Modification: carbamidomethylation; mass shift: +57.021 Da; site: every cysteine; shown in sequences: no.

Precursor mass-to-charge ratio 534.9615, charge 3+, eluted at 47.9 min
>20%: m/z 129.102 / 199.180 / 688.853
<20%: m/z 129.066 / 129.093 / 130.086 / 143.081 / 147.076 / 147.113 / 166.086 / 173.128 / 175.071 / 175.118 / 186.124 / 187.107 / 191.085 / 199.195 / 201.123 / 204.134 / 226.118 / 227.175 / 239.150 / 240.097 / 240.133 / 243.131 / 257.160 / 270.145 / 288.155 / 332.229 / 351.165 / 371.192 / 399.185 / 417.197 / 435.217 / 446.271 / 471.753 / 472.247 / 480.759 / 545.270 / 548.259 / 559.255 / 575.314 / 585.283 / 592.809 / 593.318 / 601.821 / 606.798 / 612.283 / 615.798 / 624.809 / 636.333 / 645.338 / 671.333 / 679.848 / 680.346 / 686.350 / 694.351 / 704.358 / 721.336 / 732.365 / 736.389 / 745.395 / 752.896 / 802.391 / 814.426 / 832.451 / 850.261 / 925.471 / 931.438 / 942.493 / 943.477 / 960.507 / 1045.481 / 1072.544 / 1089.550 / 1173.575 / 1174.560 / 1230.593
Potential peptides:
1. IISSLEQKEENKGK [99%]
Modifications: none; Elemental formula: C68H119N19O25; Monoisotopic mass: 1601.8625 Da; Mass error: +0.1 ppm; Protein: 14-3-3 protein epsilon (TRIADDRAFT_63383, B3S6H3); Residues: 62-75
Peaks accounted for:
- y1-H2O, 129.102
- y1-NH3, 130.086
- SS-CO internal, 147.076
- y1, 147.113
- IS-CO internal, 173.128
- SS internal, 175.071
- y2-H2O, 186.124
- y2-NH3, 187.107
- a2, 199.180
- IS internal, 201.123
- y2, 204.134
- b2, 227.175
- LE internal, 243.131
- QK internal, 257.160
- ISS-H2O internal, 270.145
- ISS internal, 288.155
- y3, 332.229
- LEQ internal, 371.192
- SSLE internal, 417.197
- y4, 446.271
- y8-H2O^2, 471.753
- y8-NH3^2, 472.247
- y8^2, 480.759
- y5, 575.314
- y10^2, 601.821
- b11^2, 636.333
- y11^2, 645.338
- y12-H2O^2, 679.848
- y12-NH3^2, 680.346
- y6-H2O, 686.350
- y12^2, 688.853
- y6, 704.358
- y13-H2O^2, 736.389
- y13^2, 745.395
- y7, 832.451
- y8-H2O, 942.493
- y8-NH3, 943.477
- y8, 960.507
- y9, 1089.550

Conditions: The biological source of the sample is Trichoplax sp. H2. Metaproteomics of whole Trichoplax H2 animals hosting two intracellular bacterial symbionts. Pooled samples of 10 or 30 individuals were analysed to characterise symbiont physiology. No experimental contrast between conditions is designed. Sample conditions: material: whole animals. The proteins were cleaved with trypsin. Fragmentation was carried out by HCD, with Q Exactive as the instrument.